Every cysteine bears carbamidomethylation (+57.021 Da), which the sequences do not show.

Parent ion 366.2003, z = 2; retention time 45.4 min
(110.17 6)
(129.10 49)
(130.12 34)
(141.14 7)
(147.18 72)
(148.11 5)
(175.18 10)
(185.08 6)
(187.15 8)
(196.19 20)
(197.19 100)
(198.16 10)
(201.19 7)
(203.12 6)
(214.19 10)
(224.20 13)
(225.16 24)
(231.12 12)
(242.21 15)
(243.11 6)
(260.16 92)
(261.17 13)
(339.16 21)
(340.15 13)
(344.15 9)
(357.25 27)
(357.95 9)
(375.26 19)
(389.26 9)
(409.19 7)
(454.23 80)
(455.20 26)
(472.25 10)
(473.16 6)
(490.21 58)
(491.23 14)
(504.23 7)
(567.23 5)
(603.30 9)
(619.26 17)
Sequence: ETGSPLK
ID confidence: more likely than not
Not ruled out: DDAAVLK - less likely
Neutral mass: 730.386 Da
Identified fragments (best match):
- 129.10: y1-18
- 147.18: y1
- 203.12: a2
- 231.12: b2
- 242.21: y2-18
- 260.16: a3 or y2
- 375.26: b4
- 454.23: b5-18
- 455.20: b5-18 isotope
- 472.25: b5
- 567.23: b6-18

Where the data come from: Sample origin: Mus musculus. The enzyme used for digestion was trypsin. Ions fragmented via HCD. Expect fragment mass errors of up to 0.5 m/z.